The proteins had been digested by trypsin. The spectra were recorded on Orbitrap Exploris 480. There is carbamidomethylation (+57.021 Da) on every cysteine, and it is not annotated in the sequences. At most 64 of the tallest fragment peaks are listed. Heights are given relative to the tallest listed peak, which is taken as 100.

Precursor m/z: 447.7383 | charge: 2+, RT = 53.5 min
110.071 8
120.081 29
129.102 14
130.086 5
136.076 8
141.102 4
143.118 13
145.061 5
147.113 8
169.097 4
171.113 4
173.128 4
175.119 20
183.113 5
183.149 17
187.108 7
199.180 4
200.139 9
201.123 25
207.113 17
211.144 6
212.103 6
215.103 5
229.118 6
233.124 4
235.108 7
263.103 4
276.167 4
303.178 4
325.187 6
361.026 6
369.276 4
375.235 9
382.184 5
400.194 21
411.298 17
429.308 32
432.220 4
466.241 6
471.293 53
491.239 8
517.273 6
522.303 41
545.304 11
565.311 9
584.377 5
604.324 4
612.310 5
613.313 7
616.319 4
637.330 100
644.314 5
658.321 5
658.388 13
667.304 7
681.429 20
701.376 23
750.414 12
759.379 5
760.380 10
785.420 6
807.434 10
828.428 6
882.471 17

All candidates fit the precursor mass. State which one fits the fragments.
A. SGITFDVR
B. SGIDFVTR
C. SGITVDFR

Option B. The counts of b and y ions that match are 5 for A, 8 for B and 5 for C.

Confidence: near certain, 99%
Annotation:
120.081  immonium F
145.061  b2
175.119  y1
276.167  y2
375.235  y3
522.303  y4
637.330  y5
750.414  y6
807.434  y7